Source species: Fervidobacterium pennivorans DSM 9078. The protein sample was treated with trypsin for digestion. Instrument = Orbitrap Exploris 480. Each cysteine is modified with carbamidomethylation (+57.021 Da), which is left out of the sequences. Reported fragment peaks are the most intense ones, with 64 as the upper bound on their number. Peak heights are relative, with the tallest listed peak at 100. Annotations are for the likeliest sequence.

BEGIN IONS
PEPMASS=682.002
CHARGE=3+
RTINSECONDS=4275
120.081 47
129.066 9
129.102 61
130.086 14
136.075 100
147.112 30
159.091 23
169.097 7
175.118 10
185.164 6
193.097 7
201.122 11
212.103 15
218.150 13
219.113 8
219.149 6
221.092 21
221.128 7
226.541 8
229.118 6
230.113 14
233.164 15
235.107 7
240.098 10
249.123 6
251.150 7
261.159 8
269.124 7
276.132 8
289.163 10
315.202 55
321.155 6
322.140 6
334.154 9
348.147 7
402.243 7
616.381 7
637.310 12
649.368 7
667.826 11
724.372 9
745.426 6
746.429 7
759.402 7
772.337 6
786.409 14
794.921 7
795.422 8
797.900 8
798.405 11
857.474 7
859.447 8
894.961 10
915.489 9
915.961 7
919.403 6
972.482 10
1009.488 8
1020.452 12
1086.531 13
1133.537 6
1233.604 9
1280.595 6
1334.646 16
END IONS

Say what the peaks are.
Imm-Y 136.075
y1-H2O 129.102
y3 315.202
Imm-F 120.081
y1 147.112
Imm-W 159.091
b2 221.092
y11 1334.646
FI-CO internal 233.164
TQ-H2O internal 212.103
y1-NH3 130.086
TQ internal 230.113
y7 786.409
y2 218.150
y9 1086.531
y11²⁺ 667.826
y2-NH3 201.122
y13²⁺ 13C 798.405
y8 972.482
y10 1233.604
y12²⁺ 724.372
y13²⁺ 797.900
QF internal 276.132
FI internal 261.159
a2 193.097
TF-CO internal 221.128
PA internal 169.097
TF internal 249.123
b3 322.140

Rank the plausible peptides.
YGTQFITFNWNNKDPAK
Confidence: 0.99
Next best: none in contention

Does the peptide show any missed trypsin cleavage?
1; cleavage was missed after K13.

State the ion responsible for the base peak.
The signal at m/z 136.075 is annotated Imm-Y: the immonium ion of tyrosine.

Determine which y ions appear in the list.
y1, y2, y3, y7, y8, y9, y10, y11, y12 and y13.